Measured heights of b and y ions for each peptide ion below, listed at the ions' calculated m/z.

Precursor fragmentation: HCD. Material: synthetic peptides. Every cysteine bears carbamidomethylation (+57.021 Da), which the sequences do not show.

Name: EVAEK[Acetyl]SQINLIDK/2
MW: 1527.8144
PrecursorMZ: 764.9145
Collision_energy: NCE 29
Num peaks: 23
147.113 80 y1
229.118 210 b2
262.140 350 y2
300.155 200 b3
375.224 210 y3
429.198 60 b4
488.308 130 y4
550.819 200 y9(2+)
599.304 60 b5
602.351 360 y5
615.340 40 y10(2+)
650.859 140 y11(2+)
686.336 20 b6
715.435 240 y6
814.394 20 b7
843.493 220 y7
927.478 40 b8
930.525 999 y8
1041.521 20 b9
1100.631 450 y9
1154.605 40 b10
1229.674 250 y10
1300.711 340 y11

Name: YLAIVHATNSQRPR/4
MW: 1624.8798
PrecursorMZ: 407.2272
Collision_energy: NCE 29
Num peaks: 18
175.119 20 y1
272.172 40 y2
277.155 60 b2
348.192 20 b3
356.188 549 y9(3+)
379.207 20 y6(2+)
389.211 260 y10(3+)
426.906 110 y11(3+)
429.731 120 y7(2+)
450.585 320 y12(3+)
465.249 639 y8(2+)
488.279 80 y13(3+)
533.779 999 y9(2+)
583.313 759 y10(2+)
639.855 210 y11(2+)
675.373 110 y12(2+)
858.454 20 y7
929.491 30 y8

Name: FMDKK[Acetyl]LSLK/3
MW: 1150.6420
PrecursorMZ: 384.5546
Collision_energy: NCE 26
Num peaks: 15
147.113 210 y1
260.197 70 y2
279.116 30 b2
315.713 10 y5(2+)
346.675 10 b5(2+)
347.229 190 y3
379.760 260 y6(2+)
437.274 719 y7(2+)
460.313 150 y4
502.794 999 y8(2+)
630.419 250 y5
692.344 30 b5
758.513 90 y6
873.540 130 y7
892.460 10 b7

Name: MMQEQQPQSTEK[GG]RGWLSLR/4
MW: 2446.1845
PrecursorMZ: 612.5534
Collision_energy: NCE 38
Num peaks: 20
175.119 200 y1
263.088 70 b2
288.203 20 y2
375.235 30 y3
391.147 100 b3
444.264 20 y7(2+)
488.319 50 y4
520.189 80 b4
557.969 60 y13(3+)
565.333 150 y8(2+)
629.854 60 y9(2+)
648.248 30 b5
680.378 150 y10(2+)
723.894 599 y11(2+)
731.420 100 y6
787.924 240 y12(2+)
836.450 999 y13(2+)
900.479 60 y14(2+)
964.508 70 y15(2+)
1029.030 50 y16(2+)

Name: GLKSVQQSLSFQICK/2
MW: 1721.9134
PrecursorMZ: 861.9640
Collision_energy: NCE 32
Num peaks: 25
147.113 220 y1
171.113 50 b2
299.208 150 b3
307.143 999 y2
386.240 310 b4
420.228 370 y3
485.308 260 b5
548.286 230 y4
613.367 170 b6
619.814 40 y10(2+)
695.354 260 y5
741.425 160 b7
776.911 350 y13(2+)
782.387 480 y6
828.457 50 b8
895.471 180 y7
941.541 100 b9
982.503 500 y8
1028.573 130 b10
1110.561 300 y9
1238.620 440 y10
1303.700 170 b12
1337.688 220 y11
1416.785 110 b13
1424.720 370 y12

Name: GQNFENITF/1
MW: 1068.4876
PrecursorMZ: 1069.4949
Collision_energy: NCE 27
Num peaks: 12
186.087 160 b2
267.134 123 y2
300.130 308 b3
447.199 284 b4
494.261 37 y4
576.241 296 b5
623.304 12 y5
690.284 247 b6
770.372 25 y6
803.368 999 b7
884.415 25 y7
904.416 284 b8

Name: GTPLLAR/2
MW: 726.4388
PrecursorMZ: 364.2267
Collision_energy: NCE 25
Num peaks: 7
159.076 80 b2
175.119 30 y1
246.156 30 y2
285.192 999 y5(2+)
359.240 270 y3
472.324 190 y4
569.377 450 y5

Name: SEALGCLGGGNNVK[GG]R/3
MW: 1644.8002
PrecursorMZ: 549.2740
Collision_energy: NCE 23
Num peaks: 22
175.119 30 y1
217.082 400 b2
288.119 310 b3
401.203 70 b4
417.257 50 y2
429.731 30 y7(2+)
458.241 100 y8(2+)
514.783 70 y9(2+)
516.325 20 y3
594.799 100 y10(2+)
618.255 20 b6
623.309 719 y11(2+)
630.368 20 y4
679.852 410 y12(2+)
715.370 999 y13(2+)
731.339 20 b7
744.411 10 y5
779.891 10 y14(2+)
801.433 30 y6
858.454 40 y7
915.476 120 y8
1028.560 30 y9

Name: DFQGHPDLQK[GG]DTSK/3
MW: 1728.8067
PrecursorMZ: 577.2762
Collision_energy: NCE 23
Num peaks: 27
147.113 20 y1
234.145 20 y2
263.103 220 b2
335.193 40 y3
346.682 20 y5(2+)
391.161 50 b3
410.712 20 y6(2+)
450.219 60 y4
455.706 10 b8(2+)
467.254 110 y7(2+)
519.736 30 b9(2+)
573.293 170 y9(2+)
585.242 50 b5
640.805 30 b10(2+)
641.823 90 y10(2+)
670.334 629 y11(2+)
692.357 120 y5
698.318 30 b11(2+)
734.363 999 y12(2+)
792.358 10 b13(2+)
797.321 70 b7
807.897 20 y13(2+)
820.416 30 y6
910.405 30 b8
933.500 10 y7
1038.464 20 b9
1145.580 70 y9

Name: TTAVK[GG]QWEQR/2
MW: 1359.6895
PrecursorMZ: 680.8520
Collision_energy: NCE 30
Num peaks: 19
175.119 90 y1
203.103 160 b2
274.140 260 b3
303.178 300 y2
373.208 90 b4
432.220 260 y3
494.752 290 y6(2+)
544.286 210 y7(2+)
579.804 240 y8(2+)
615.346 100 b5
618.299 470 y4
630.328 50 y9(2+)
743.405 20 b6
746.358 769 y5
929.484 30 b7
988.496 999 y6
1058.526 40 b8
1087.564 350 y7
1158.601 360 y8

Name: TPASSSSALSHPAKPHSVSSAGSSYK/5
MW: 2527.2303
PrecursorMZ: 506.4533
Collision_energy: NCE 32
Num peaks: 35
147.113 290 y1
199.108 330 b2
242.624 90 y4(2+)
270.145 200 b3
271.134 50 y5(2+)
310.176 240 y2
357.177 110 b4
397.208 400 y3
444.209 100 b5
484.240 300 y4
501.591 40 y15(3+)
513.746 60 b11(2+)
531.241 30 b6
541.262 999 y5
547.278 70 y16(3+)
576.288 90 y17(3+)
610.643 40 b19(3+)
612.299 190 y6
613.983 100 y18(3+)
637.662 80 y19(3+)
639.654 150 b20(3+)
663.333 60 b21(3+)
666.673 90 y20(3+)
667.839 40 y13(2+)
689.310 40 b8
699.331 60 y7
710.365 110 b15(2+)
711.350 50 b23(3+)
751.884 300 y15(2+)
786.363 90 y8
802.394 60 b9
820.413 30 y16(2+)
885.431 40 y9
972.463 40 y10
1206.575 40 y12

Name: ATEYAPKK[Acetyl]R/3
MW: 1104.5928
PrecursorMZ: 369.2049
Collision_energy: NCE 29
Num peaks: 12
173.092 90 b2
175.119 90 y1
285.690 679 y4(2+)
321.208 280 y5(2+)
345.224 100 y2
402.740 240 y6(2+)
467.261 130 y7(2+)
473.319 140 y3
517.785 180 y8(2+)
570.372 999 y4
641.409 370 y5
804.473 240 y6